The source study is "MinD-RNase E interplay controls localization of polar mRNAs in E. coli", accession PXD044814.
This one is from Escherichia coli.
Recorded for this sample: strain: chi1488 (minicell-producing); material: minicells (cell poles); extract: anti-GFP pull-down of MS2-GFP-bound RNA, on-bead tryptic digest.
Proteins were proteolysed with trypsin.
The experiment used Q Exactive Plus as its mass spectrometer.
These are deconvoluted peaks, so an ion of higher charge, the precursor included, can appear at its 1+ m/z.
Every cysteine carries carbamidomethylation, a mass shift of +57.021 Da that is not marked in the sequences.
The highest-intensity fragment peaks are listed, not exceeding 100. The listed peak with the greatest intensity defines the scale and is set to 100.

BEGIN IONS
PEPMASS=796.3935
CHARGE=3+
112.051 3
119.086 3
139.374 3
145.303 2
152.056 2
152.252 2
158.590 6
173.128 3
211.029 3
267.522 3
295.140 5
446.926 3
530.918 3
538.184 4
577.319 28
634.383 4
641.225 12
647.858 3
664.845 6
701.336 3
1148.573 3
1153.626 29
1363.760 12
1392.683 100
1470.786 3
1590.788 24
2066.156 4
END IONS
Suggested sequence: M[Oxidation]DASGYPQSAPLPANNVLQIER
Certainty: 60%
Peak assignments: 577.319 is y10^2+, 641.225 is b6, 1153.626 is y10, 1363.760 is y12